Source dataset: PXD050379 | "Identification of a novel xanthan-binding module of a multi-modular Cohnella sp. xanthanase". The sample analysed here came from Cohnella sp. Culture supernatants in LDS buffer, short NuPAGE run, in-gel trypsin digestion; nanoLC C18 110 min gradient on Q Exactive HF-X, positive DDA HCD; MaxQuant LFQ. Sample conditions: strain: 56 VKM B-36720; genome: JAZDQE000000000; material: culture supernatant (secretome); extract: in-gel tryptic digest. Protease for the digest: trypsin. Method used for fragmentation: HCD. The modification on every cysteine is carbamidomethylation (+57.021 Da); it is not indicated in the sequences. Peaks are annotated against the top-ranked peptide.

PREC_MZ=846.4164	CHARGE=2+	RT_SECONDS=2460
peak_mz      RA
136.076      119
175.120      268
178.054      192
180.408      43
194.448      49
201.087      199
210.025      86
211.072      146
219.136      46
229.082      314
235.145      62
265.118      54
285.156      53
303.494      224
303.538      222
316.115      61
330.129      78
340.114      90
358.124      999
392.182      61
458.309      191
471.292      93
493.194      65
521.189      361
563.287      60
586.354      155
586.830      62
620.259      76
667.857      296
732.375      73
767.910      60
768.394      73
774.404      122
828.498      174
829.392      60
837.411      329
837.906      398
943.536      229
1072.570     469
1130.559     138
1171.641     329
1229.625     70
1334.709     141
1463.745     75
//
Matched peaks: 175.120 [y1], 458.309 [y4], 828.498 [y7], 943.536 [y8], 1072.570 [y9], 1171.641 [y10], 1334.709 [y11], 667.857 [y11++], 1463.745 [y12], 732.375 [y12++], 767.910 [y13++], 229.082 [b2], 358.124 [b3], 521.189 [b4], 620.259 [b5], 211.072 [b2-H2O], 340.114 [b3-H2O], 201.087 [a2], 330.129 [a3], 493.194 [a4], 837.411 [precursor-H2O++], 837.906 [precursor-NH3++], 392.182 [int. EYV], 136.076 [immonium Y]
Likeliest peptide: (ac)-DAEYVEDNKQGLIR
Match probability: 80%
Precursor neutral mass: 1690.818 Da